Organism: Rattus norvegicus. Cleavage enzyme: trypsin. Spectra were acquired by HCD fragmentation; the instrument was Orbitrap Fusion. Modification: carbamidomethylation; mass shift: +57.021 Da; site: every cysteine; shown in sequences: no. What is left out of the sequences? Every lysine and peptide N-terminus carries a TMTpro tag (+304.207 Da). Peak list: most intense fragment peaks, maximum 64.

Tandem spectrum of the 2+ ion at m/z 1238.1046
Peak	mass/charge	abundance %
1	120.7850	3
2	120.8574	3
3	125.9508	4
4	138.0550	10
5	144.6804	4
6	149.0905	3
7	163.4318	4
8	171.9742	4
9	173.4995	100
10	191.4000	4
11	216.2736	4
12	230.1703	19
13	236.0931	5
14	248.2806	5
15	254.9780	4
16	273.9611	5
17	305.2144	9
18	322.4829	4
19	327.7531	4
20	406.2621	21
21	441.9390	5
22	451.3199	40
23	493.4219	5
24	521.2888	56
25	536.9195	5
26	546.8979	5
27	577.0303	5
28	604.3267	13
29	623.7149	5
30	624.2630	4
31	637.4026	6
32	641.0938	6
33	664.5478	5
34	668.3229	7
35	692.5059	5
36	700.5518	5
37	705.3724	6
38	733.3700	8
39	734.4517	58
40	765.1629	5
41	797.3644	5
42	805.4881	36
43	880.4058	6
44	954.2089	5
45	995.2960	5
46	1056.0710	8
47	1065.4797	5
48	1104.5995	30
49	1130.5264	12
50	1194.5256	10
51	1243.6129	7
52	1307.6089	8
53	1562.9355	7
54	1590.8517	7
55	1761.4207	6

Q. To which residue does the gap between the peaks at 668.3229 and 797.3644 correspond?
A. Here the gap is 129.0415, a match for glutamate (E) with its residue mass of 129.0426.

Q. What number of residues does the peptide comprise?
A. 16 residues in total.

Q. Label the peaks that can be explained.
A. {"451.3199": "y1 +K", "637.4026": "y2 +W", "734.4517": "y3 +P", "805.4881": "y4 +A", "1104.5995": "y7 +PSD", "406.2621": "b1 +T", "668.3229": "b3 +M[Oxidation]D", "797.3644": "b4 +E", "604.3267": "b3-CH4SO", "733.3700": "b4-CH4SO", "880.4058": "b5-CH4SO", "1065.4797": "b7-CH4SO", "1194.5256": "b8-CH4SO", "1307.6089": "b9-CH4SO", "305.2144": "cleaved tag"}

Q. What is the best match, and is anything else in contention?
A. TM[Oxidation]DEM[Oxidation]GQEIPSDAPWK - very strong

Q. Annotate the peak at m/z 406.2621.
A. m/z: 406.2621 | Ion: b1 | Description: the first residue (T), charge 1+

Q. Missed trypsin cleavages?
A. The peptide contains none.